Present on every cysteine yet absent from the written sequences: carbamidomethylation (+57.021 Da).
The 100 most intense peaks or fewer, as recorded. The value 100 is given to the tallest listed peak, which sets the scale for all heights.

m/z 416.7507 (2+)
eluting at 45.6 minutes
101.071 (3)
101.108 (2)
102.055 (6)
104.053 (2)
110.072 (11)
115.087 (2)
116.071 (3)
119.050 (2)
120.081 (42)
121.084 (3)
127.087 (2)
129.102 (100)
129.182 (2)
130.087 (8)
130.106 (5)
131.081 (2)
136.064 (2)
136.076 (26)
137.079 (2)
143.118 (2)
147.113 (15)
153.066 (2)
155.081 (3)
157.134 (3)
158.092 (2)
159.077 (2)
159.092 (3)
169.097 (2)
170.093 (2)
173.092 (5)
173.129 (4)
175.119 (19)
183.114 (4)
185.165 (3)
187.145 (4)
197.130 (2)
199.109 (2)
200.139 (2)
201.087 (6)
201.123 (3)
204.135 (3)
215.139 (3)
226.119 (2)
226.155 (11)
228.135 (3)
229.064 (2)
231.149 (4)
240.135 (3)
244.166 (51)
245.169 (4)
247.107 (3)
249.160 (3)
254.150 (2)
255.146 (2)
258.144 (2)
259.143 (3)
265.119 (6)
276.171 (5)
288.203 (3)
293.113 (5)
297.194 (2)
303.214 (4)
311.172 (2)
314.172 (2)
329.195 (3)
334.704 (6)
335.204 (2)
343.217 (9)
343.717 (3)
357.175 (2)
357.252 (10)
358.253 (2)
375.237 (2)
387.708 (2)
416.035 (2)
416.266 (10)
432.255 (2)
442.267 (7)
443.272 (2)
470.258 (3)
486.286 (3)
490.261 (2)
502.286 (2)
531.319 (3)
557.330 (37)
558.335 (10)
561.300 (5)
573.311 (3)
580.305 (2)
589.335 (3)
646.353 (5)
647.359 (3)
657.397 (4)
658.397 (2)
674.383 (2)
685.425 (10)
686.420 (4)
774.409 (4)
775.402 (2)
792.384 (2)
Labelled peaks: 129.102 (y1-H2O+); 244.166 (y2+); 120.081 (Imm-F); 557.330 (y5+); 147.113 (y1+); 226.155 (y2-H2O+); 685.425 (y6+); 558.335 (y5+ iso1); 357.252 (y3+); 343.217 (y6++); 130.087 (y1-NH3+); 442.267 (internal-KAEL); 334.704 (y6-NH3++); 102.055 (Imm-E); 130.106 (y1-H2O+ iso1); 276.171 (b2+); 245.169 (y2+ iso1); 589.335 (b5+); 259.143 (b2-NH3+); 343.717 (y6++ iso1); 329.195 (b3-H2O+); 121.084 (Imm-F iso1); 335.204 (y6-NH3++ iso1); 314.172 (internal-AEL); 101.108 (Imm-K); 443.272 (internal-KAEL iso1); 358.253 (y3+ iso1)
Candidate: FKAELPK, 98%
Mods: none
Calculated monoisotopic mass: 831.4854 Da
Precursor mass error: +1.7 ppm
Matched intensity: 58%
Cleavages seen: 5 of 6
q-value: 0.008
Measured neutral mass: 831.487 Da
Order not shown by the fragments: A3-E4

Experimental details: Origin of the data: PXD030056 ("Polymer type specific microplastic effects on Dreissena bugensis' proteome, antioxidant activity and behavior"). In terms of species, the sample is from Dreissena rostriformis bugensis. Sample conditions: material: digestive gland. For digestion, trypsin was used. The spectra were recorded on Q Exactive HF-X.